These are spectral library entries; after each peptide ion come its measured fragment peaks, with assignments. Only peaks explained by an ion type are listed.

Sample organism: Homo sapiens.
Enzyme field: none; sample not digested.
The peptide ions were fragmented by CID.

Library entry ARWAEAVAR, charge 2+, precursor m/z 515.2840
175.119/20 "y1";211.119/33 "b2-NH3"
228.146/17 "b2";229.129/9 "y2-NH3"
246.157/8 "y2";416.262/68 "y4"
470.755/26 "y8-H2O++";485.260/7 "b4"
545.305/22 "y5";586.308/8 "a5"
614.305/53 "b5";616.342/38 "y6"
685.342/18 "b6";756.421/8 "a7"
784.411/43 "b7";802.422/100 "y7"
827.454/18 "a8";855.450/46 "b8"
Estimated probability: 99%

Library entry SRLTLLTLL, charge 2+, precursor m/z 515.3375
187.144/5 "int(LT-CO)";215.139/8 "int(LT)"
245.186/11 "y2";346.234/16 "y3"
384.242/8 "b7-H2O++";393.248/8 "b7++"
440.785/100 "b8-H2O++";449.790/81 "b8++"
458.272/3 "b4";459.318/7 "y4"
506.332/1 "precursor-H2O++";571.357/10 "b5"
572.400/2 "y5";684.441/40 "b6"
767.478/14 "b7-H2O";785.489/39 "b7"
880.565/1 "b8-H2O";898.573/25 "b8"
Estimated probability: 99%

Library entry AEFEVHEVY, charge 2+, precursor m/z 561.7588
173.092/2 "a2";182.081/17 "y1"
201.087/5 "b2";348.154/2 "b3"
461.719/7 "y7++";471.222/13 "b8++"
477.200/2 "b4";547.253/2 "y4"
576.267/3 "b5";646.321/5 "y5"
713.325/2 "b6";775.362/6 "y6"
842.368/4 "b7";922.432/24 "y7"
941.437/100 "b8"
Estimated probability: 99%